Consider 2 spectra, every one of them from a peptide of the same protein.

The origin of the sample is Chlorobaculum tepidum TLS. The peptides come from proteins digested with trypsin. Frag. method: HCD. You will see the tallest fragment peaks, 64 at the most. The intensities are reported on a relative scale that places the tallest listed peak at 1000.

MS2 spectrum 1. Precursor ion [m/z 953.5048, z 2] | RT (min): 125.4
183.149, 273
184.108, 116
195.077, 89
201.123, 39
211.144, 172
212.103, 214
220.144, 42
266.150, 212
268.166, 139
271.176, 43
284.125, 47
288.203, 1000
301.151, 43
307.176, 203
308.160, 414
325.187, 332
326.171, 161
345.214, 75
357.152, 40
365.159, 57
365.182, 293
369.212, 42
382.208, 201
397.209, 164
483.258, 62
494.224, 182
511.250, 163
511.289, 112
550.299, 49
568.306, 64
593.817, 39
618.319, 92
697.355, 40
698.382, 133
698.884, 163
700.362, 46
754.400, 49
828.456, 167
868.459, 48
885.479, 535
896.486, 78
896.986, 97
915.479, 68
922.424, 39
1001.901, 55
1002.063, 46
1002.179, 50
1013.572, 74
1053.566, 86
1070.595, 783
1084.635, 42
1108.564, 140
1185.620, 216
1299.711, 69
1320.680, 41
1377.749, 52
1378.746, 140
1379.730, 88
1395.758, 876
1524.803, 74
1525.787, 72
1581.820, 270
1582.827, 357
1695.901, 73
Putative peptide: NPLGEPIDGKGPINTDIR, probability 99%
Identified fragments:
- 288.203: y2
- 618.319: y5
- 828.456: y7
- 885.479: y8
- 1013.572: y9
- 1070.595: y10
- 1185.620: y11
- 1395.758: y13
- 698.382: y13^2
- 1524.803: y14
- 1581.820: y15
- 896.486: y17^2
- 212.103: b2
- 325.187: b3
- 382.208: b4
- 511.250: b5
- 271.176: y2-NH3
- 868.459: y8-NH3
- 1053.566: y10-NH3
- 1377.749: y13-H2O
- 195.077: b2-NH3
- 307.176: b3-H2O
- 308.160: b3-NH3
- 365.182: b4-NH3
- 494.224: b5-NH3
- 184.108: a2
- 483.258: a5
- 183.149: internal PL-CO
- 211.144: internal PL
- 268.166: internal PLG
- 284.125: internal GEP
- 301.151: internal DGK
- 326.171: internal PID
- 397.209: internal PLGE
- 511.289: internal PIDGK
- 568.306: internal PIDGKG
- 698.884: y13^2 isotope
- 896.986: y17^2 isotope
- 1582.827: y15 isotope

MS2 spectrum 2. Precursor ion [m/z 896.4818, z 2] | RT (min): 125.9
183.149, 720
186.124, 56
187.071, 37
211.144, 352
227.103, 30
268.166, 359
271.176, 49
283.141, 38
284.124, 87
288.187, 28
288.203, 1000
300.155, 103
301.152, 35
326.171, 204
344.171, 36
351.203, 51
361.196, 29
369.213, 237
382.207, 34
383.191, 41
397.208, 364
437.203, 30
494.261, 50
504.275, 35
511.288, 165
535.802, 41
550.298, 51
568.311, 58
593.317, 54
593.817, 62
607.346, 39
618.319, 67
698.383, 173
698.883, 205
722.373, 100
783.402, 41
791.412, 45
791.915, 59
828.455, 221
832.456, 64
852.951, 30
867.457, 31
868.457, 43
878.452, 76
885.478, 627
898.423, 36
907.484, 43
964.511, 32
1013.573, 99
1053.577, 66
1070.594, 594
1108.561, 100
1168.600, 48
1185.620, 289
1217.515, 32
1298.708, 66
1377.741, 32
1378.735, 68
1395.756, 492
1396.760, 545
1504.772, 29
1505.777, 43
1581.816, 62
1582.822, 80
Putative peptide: PLGEPIDGKGPINTDIR, probability 99%
Identified fragments:
- 288.203: y2
- 504.275: y4
- 618.319: y5
- 828.455: y7
- 885.478: y8
- 1013.573: y9
- 1070.594: y10
- 535.802: y10^2
- 1185.620: y11
- 593.317: y11^2
- 1298.708: y12
- 1395.756: y13
- 698.383: y13^2
- 1581.816: y15
- 791.412: y15^2
- 211.144: b2
- 268.166: b3
- 397.208: b4
- 494.261: b5
- 607.346: b6
- 722.373: b7
- 907.484: b9
- 964.511: b10
- 1504.772: b15
- 271.176: y2-NH3
- 868.457: y8-NH3
- 1053.577: y10-NH3
- 1168.600: y11-NH3
- 1377.741: y13-H2O
- 1378.735: y13-NH3
- 183.149: a2
- 369.213: a4
- 186.124: internal GK
- 187.071: internal GE
- 227.103: internal EP
- 284.124: internal GEP
- 300.155: internal LGE
- 301.152: internal DGK
- 326.171: internal PID
- 382.207: internal GPIN
- 383.191: internal PIDG
- 511.288: internal PIDGK
- 568.311: internal PIDGKG
- 593.817: y11^2 isotope
- 698.883: y13^2 isotope
- 791.915: y15^2 isotope
- 1396.760: y13 isotope
- 1505.777: b15 isotope
- 1582.822: y15 isotope

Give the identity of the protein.
ATP synthase subunit alpha (atpA, Q8KAW8).

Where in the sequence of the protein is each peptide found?
NPLGEPIDGKGPINTDIR (111-128), PLGEPIDGKGPINTDIR (112-128).

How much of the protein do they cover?
3% (18 of 526 residues).